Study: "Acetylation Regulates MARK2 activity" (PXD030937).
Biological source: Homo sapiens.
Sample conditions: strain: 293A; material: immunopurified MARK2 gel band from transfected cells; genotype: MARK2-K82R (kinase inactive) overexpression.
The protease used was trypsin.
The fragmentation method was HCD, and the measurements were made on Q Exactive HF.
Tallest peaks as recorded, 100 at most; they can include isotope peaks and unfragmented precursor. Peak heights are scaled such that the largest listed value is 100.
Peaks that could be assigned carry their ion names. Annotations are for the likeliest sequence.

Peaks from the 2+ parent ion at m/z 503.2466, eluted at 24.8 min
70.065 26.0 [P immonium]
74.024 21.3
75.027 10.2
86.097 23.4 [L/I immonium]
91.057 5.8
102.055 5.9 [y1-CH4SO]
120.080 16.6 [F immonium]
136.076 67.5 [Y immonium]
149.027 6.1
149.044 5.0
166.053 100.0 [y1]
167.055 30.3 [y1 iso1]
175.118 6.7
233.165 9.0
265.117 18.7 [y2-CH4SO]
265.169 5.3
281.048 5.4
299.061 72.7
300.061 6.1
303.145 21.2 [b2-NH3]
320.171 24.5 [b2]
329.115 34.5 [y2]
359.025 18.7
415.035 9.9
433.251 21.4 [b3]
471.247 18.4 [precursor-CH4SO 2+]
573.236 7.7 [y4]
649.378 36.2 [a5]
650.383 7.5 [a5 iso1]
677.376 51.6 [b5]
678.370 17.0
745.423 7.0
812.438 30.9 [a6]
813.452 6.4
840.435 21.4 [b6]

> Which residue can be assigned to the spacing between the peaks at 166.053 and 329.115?
Observed 163.062, residue mass 163.063, matched to tyrosine (Y).

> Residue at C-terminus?
M = methionine.

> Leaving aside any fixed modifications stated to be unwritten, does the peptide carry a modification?
Yes, list oxidation on M7.

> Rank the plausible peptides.
YRIPFYM[+15.9949] [95%]

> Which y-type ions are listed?
y1, y2 and y4.

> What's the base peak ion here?
At m/z 166.053: y1, corresponding to the last residue (M), charge 1+.

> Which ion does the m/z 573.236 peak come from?
The peak at m/z 573.236 is the ion y4, which here means the last 4 residues (PFYM), charge 1+.